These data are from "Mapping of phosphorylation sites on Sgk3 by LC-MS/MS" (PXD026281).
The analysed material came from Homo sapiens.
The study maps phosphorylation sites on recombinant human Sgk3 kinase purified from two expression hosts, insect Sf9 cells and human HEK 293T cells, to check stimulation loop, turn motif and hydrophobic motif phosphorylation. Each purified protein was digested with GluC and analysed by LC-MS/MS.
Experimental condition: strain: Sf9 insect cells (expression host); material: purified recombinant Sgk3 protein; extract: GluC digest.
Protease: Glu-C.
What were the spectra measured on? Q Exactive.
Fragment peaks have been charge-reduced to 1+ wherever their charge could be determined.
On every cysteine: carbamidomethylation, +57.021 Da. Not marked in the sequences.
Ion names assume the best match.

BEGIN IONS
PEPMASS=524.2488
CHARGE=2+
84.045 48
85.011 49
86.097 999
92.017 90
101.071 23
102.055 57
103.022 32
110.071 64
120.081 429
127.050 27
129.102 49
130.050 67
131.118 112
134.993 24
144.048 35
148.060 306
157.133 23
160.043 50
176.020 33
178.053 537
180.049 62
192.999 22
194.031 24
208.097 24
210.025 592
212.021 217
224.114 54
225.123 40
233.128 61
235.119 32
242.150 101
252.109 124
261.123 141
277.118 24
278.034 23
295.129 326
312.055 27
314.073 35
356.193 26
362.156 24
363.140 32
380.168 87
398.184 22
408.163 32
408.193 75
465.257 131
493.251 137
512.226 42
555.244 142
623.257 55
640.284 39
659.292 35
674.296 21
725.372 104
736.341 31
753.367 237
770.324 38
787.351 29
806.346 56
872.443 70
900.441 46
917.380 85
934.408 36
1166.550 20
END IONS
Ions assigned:
148.060  y1
295.129  y2
555.244  y4
806.346  y6
934.408  y7
242.150  b2
356.193  b3
493.251  b4
753.367  b6
900.441  b7
130.050  y1-18
277.118  y2-18
674.296  y5-18
917.380  y7-17
225.123  b2-17
736.341  b6-17
465.257  a4
725.372  a6
872.443  a7
224.114  internal-NH-28
233.128  internal-P[+15.9949]F-28
252.109  internal-NH
261.123  internal-P[+15.9949]F
380.168  internal-QNH
398.184  internal-HP[+15.9949]F
408.193  internal-P[+15.9949]FF
512.226  internal-NHP[+15.9949]F
84.045  immonium E-18
86.097  immonium L/I
101.071  immonium Q
102.055  immonium E
110.071  immonium H
120.081  immonium F
First choice: IQNHP[+15.9949]FFE
Reliability: 0.75